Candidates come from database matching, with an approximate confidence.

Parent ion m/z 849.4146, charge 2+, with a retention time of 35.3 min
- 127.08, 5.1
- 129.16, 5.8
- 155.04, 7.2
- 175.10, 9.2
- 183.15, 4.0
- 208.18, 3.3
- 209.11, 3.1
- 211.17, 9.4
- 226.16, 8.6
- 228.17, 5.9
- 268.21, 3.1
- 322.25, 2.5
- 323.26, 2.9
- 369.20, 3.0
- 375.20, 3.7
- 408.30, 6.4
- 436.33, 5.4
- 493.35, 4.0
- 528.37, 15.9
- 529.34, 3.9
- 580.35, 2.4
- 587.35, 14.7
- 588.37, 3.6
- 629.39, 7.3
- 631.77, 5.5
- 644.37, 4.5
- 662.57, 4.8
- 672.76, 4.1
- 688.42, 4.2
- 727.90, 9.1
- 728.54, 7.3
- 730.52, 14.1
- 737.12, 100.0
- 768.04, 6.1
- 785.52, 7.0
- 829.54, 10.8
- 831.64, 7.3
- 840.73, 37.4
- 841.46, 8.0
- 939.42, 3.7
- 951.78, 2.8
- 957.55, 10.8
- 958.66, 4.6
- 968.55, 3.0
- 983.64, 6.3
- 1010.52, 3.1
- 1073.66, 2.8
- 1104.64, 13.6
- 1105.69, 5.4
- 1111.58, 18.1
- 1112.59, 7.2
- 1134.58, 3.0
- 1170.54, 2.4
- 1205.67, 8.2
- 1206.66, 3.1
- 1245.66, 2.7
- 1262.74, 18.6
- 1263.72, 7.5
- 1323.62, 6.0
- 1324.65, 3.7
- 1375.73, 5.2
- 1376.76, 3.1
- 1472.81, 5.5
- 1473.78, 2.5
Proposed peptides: {"ARFPDTASVQSSFER": "confident"}
PTMs: none; Elemental formula: C73H112N22O25; Precursor error: -1.3 ppm; Intensity explained: 31%; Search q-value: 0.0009; Source protein: SAFB-like transcription modulator (Sltm, Q8CH25); Location: 775-789; Taxon: Mus musculus; Observed mass: 1696.815 Da; Residues the ladder does not order: A1-R2, P4-D5, S8-Q10, S11-E14
Ion assignments: 175.10 is y1 | 211.17 is b2-NH3 | 228.17 is b2 | 375.20 is b3 | 528.37 is b10-H2O^2 | 587.35 is b5 | 588.37 is b5 isotope | 662.57 is y12^2 | 688.42 is b6 | 829.54 is b8-NH3 | 840.73 is parent-H2O^2 | 939.42 is y8 | 1010.52 is y9 | 1073.66 is b10 | 1111.58 is y10 | 1112.59 is y10 isotope | 1323.62 is y12 | 1324.65 is y12 isotope

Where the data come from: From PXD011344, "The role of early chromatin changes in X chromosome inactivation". Sample origin: Mus musculus. The sample: strain: TX1072 female embryonic stem cell line or derived clone; material: embryonic stem cell nuclear extract; extract: anti-FLAG immunoprecipitation, on-bead digest. Protein cleavage by trypsin. Spectra from Orbitrap Fusion, fragmentation method HCD. Fragment m/z values are accurate only to about 0.5.